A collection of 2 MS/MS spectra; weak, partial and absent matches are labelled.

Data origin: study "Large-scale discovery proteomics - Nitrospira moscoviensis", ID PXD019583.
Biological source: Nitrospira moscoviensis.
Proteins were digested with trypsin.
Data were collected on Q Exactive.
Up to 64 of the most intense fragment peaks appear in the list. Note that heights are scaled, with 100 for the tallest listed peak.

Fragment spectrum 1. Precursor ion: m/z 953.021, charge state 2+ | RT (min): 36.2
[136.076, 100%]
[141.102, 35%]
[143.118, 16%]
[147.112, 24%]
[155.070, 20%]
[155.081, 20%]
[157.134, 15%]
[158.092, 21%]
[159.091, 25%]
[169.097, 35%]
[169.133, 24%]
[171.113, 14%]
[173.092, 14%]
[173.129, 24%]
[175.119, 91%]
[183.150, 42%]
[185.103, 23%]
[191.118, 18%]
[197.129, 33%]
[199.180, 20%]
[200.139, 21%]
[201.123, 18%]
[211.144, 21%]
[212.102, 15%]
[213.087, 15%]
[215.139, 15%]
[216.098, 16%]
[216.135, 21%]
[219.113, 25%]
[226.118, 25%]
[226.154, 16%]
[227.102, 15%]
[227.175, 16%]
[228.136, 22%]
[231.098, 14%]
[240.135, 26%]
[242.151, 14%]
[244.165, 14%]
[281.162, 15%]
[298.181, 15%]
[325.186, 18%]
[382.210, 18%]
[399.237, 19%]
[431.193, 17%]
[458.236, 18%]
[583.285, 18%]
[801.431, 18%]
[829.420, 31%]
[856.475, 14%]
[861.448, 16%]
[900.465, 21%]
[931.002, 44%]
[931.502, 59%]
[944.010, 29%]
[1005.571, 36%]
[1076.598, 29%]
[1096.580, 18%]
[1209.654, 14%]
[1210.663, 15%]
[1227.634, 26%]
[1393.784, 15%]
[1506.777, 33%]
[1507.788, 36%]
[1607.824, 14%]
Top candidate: [Formyl]-RLTPGFEAPVLLAYSSR
Match confidence: 80%
Also possible: none close
Ion assignments:
- 136.08: imm. Y
- 175.12: y1
- 1005.57: y9
- 1507.79: y14 13C
- 1506.78: y14
- 829.42: b7
- 1076.60: y10
- 944.01: p-H2O^2+
- 185.10: b1
- 158.09: y1-NH3
- 900.47: b8
- 399.24: b3
- 583.29: y5
- 1096.58: b10
- 801.43: a7
- 382.21: b3-NH3
- 431.19: PGFE internal
- 1210.66: b11 13C
- 281.16: b2-NH3
- 1393.78: b13
- 1209.65: b11
- 1607.82: y15

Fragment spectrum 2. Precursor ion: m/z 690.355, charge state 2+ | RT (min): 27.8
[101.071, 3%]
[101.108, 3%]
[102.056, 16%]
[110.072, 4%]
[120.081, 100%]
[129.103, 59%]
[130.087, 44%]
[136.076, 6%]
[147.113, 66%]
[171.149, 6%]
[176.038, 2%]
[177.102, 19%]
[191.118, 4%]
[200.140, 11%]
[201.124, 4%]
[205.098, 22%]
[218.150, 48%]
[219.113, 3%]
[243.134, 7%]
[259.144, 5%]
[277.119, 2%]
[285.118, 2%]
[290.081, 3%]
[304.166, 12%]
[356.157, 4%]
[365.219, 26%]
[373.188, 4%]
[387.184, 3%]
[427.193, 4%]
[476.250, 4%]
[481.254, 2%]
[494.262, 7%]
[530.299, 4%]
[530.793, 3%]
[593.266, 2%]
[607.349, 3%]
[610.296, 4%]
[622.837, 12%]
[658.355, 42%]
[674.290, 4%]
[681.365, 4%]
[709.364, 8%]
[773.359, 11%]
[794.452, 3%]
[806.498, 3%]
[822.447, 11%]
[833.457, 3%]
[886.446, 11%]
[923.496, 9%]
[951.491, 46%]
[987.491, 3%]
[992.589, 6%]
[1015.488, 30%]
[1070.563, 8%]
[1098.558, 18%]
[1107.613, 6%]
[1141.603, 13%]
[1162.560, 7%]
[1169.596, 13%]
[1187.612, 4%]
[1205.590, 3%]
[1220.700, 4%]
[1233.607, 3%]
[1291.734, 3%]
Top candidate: [Formyl]-M[Oxidation]NVREVLEFAK
Match confidence: 90%
Also possible: none close
Intensity explained: 77%
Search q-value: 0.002
Residues the ladder does not order: V3-E5
Ion assignments:
- 120.08: imm. F
- 147.11: y1
- 129.10: y1-H2O
- 218.15: y2
- 951.49: b8-CH4SO
- 130.09: y1-NH3
- 658.36: p-CH4SO^2+
- 1015.49: b8
- 365.22: y3
- 1098.56: b9-CH4SO
- 102.06: imm. E
- 1169.60: b10-CH4SO
- 200.14: y2-H2O
- 822.45: b7-CH4SO
- 886.45: b7
- 773.36: b6
- 709.36: b6-CH4SO
- 1162.56: b9
- 494.26: y4
- 243.13: LE internal
- 674.29: b5
- 191.12: FA-CO internal
- 476.25: y4-H2O
- 201.12: y2-NH3
- 610.30: b5-CH4SO
- 290.08: b2
- 219.11: FA internal
- 101.11: imm. K
- 607.35: y5
- 987.49: a8
- 387.18: b6^2+
- 176.04: b1
- 277.12: EF internal
- 481.25: b4-CH4SO